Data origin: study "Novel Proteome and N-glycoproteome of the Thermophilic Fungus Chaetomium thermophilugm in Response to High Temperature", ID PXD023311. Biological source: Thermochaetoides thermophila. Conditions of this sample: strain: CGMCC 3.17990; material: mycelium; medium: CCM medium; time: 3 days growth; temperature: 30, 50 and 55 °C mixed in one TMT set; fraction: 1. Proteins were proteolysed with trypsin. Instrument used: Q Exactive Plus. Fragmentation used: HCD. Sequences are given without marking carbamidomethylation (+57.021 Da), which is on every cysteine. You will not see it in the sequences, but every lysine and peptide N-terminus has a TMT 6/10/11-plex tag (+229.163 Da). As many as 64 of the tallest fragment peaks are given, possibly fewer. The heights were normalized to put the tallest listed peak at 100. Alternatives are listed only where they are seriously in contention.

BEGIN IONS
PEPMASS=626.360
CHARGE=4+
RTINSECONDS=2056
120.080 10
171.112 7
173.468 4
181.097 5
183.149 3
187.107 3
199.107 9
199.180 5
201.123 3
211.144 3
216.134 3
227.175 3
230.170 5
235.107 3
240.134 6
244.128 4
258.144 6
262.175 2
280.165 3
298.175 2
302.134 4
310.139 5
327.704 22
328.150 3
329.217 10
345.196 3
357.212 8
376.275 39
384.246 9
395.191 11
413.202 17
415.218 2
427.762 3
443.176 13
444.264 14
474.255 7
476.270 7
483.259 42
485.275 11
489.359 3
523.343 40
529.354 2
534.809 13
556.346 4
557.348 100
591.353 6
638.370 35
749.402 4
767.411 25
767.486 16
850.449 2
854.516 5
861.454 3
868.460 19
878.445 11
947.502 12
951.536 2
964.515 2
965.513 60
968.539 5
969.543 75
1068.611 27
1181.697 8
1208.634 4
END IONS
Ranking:
1) DVLPLSDVIISGVPTEDFK, 90%
PTMs: only the fixed ones | Explained intensity: 83% | Protein: Methylenetetrahydrofolate dehydrogenase [NAD(+)] (CTHT_0009210, G0S093) | Protein's organism: Chaetomium thermophilum | Residues the ladder does not order: P4-L5, S11-V13
Marked peaks:
| m/z | ion |
|---|---|
| 376.275 | y1 |
| 523.343 | y2 |
| 262.175 | y2++ |
| 638.370 | y3 |
| 767.411 | y4 |
| 868.460 | y5 |
| 965.513 | y6 |
| 483.259 | y6++ |
| 1208.634 | y9 |
| 345.196 | b1 |
| 444.264 | b2 |
| 557.348 | b3 |
| 767.486 | b5 |
| 854.516 | b6 |
| 969.543 | b7 |
| 1068.611 | b8 |
| 1181.697 | b9 |
| 749.402 | y4-H2O |
| 850.449 | y5-H2O |
| 947.502 | y6-H2O |
| 474.255 | y6-H2O++ |
| 951.536 | b7-H2O |
| 529.354 | a3 |
| 171.112 | internal PT-CO |
| 181.097 | internal PT-H2O |
| 183.149 | internal LP-CO |
| 199.107 | internal PT |
| 199.180 | internal II-CO |
| 201.123 | internal LS |
| 211.144 | internal LP |
| 227.175 | internal II |
| 240.134 | internal ISG-H2O |
| 244.128 | internal SGV |
| 258.144 | internal ISG |
| 280.165 | internal PLS-H2O |
| 298.175 | internal PLS |
| 302.134 | internal SDV |
| 310.139 | internal PTE-H2O |
| 328.150 | internal PTE |
| 357.212 | internal ISGV |
| 413.202 | internal PLSD |
| 415.218 | internal LSDV |
| 443.176 | internal PTED |
| 120.080 | Imm-F |
| 230.170 | cleaved tag |